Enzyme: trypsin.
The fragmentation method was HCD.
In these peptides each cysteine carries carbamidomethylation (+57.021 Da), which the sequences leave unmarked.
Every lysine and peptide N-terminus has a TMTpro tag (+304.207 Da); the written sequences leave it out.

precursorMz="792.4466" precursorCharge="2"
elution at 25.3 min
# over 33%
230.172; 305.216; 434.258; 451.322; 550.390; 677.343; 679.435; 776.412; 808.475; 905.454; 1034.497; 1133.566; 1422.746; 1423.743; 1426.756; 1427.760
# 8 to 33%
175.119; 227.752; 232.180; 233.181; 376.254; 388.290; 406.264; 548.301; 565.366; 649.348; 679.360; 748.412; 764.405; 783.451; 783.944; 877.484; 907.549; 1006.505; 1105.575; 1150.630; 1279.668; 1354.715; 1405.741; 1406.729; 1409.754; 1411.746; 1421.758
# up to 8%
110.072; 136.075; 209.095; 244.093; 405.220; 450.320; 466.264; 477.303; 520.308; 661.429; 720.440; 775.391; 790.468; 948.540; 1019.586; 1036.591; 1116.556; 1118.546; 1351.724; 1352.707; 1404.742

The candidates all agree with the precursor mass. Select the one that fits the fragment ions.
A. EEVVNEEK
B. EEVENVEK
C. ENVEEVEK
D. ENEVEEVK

Answer: D
Ion matches (b and y): 4 for A, 6 for B, 10 for C and 14 for D.

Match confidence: 99%
Peak assignments: 451.322 [y1]; 1034.497 [b6]; 677.343 [b3]; 905.454 [b5]; 776.412 [b4]; 1133.566 [b7]; 434.258 [b1]; 808.475 [y4]; 550.390 [y2]; 679.435 [y3]; 305.216 [cleaved tag]; 548.301 [b2]; 907.549 [y5]; 649.348 [a3]; 748.412 [a4]; 1150.630 [y7]; 406.264 [a1]; 1006.505 [a6]; 1105.575 [a7]; 244.093 [internal NE]; 1036.591 [y6]; 790.468 [y4-H2O]; 520.308 [a2]